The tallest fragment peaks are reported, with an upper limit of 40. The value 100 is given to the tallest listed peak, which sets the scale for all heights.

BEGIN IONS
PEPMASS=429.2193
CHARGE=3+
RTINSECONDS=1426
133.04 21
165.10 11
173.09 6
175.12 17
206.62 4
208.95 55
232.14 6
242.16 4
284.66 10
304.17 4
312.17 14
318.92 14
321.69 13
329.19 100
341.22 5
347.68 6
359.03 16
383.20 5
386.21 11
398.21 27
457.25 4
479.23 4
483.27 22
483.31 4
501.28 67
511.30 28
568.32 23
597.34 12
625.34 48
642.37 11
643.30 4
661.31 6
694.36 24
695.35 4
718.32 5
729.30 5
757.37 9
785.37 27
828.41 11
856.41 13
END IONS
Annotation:
175.12,y1
232.14,y2
329.19,y3
165.10,y3^2+
501.28,y5
661.31,y6
718.32,y7
398.21,b4
511.30,b5
568.32,b6
284.66,b6^2+
625.34,b7
785.37,b8
856.41,b9
479.23,b10^2+
312.17,y3-NH3
206.62,y4-H2O^2+
483.27,y5-H2O
643.30,y6-H2O
304.17,b7-H2O^2+
597.34,a7
828.41,a9
173.09,internal-AT
133.04,imm C(cam)
Proposed peptides:
#1 RPGSIGGC(+57.02)ATPGR | very high, 99%
Formula: C51H88N20O17S
Calculated monoisotopic mass: 1284.6357 Da
Precursor error: +0.3 ppm
Bonds covered: 9 of 12
Measured neutral mass: 1284.636 Da
Order not fixed by the main ion series: R1-S4

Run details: The proteins were cleaved with trypsin. Note that the data were acquired on Q Exactive with HCD fragmentation.